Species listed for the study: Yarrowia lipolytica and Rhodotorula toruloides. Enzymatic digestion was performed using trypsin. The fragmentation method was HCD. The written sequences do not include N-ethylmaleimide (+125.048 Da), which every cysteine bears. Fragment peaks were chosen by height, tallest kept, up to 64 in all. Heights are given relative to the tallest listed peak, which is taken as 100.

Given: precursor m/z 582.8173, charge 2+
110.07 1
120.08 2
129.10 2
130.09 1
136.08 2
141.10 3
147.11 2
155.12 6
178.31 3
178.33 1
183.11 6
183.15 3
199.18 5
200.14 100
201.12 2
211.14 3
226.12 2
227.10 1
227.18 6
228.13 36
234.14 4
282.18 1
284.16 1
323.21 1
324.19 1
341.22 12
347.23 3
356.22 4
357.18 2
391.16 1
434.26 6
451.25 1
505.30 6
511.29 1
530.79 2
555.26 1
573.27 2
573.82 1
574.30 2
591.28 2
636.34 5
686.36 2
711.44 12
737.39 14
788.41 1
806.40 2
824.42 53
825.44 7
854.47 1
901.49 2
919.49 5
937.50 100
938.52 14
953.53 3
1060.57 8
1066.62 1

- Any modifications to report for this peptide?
  No, nothing to report.

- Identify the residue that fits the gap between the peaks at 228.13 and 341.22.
  The interval measures 113.09 and matches leucine or isoleucine (L/I), residue mass 113.08.

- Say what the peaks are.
  147.11 y1 +K, 234.14 y2 +S, 347.23 y3 +L, 434.26 y4 +S, 505.30 y5 +A, 636.34 y6 +M, 737.39 y7 +T, 824.42 y8 +S, 937.50 y9 +L, 228.13 b2 +NI, 341.22 b3 +L, 129.10 y1-H2O, 130.09 y1-NH3, 806.40 y8-H2O, 919.49 y9-H2O, 323.21 b3-H2O, 324.19 b3-NH3, 511.29 b5-H2O, 200.14 a2, 574.30 precursor-NH3++, 183.11 internal-LS-H2O, 199.18 internal-IL-CO, 201.12 internal-LS, 227.18 internal-IL, 391.16 internal-STMA

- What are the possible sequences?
  NILSTMASLSK - 99%

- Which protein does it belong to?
  Fimbrin (RHTO0S_31e00364g, A0A061BK08, Rhodotorula toruloides), residues 545 to 555; the same sequence is also encoded elsewhere (other genes: 2).